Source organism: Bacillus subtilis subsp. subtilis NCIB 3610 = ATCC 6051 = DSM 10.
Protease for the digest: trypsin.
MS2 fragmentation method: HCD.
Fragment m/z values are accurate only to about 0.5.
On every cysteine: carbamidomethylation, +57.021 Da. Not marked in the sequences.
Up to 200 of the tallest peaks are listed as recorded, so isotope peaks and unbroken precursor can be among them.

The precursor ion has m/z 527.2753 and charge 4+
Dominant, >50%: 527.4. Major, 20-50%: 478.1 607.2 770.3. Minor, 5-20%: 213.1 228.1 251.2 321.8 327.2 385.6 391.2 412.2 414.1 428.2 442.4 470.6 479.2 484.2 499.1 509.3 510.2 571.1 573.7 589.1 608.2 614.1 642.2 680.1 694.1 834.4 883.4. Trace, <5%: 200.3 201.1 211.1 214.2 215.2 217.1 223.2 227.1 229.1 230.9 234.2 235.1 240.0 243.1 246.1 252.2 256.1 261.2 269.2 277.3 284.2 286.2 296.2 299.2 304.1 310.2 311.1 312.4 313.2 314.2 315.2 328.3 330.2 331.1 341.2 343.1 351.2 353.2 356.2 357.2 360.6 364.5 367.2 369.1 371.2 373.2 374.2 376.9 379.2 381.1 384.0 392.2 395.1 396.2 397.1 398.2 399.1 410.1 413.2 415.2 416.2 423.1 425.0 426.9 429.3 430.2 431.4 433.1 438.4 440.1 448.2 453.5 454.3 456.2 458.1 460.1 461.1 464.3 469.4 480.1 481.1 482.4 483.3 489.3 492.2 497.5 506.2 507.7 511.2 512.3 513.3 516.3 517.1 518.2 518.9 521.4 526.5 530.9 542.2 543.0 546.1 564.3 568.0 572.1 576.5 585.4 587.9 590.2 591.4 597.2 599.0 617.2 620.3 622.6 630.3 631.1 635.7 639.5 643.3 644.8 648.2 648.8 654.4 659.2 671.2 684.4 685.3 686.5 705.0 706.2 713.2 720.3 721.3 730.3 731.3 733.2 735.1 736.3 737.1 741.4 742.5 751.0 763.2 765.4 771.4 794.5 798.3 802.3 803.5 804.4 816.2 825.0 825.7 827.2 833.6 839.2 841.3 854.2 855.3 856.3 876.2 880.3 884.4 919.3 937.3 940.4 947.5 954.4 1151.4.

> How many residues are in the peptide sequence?
It has 19 residues.

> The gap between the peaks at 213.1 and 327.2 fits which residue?
With a residue mass of 114.0, asparagine (N) matches the gap of 114.1.

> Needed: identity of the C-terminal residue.
Arginine (R)

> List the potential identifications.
{"VLNIAIGHHTLGCIESSER": "99%"}

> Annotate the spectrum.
[(213.1, "b2"), (299.2, "a3"), (304.1, "y2"), (327.2, "b3"), (391.2, "y3"), (392.2, "y3 iso1"), (412.2, "a4"), (478.1, "y4"), (479.2, "y4 iso1"), (585.4, "b11^2"), (607.2, "y5"), (608.2, "y5 iso1"), (614.1, "b12^2"), (694.1, "b13^2"), (720.3, "y6"), (721.3, "y6 iso1"), (880.3, "y7"), (937.3, "y8")]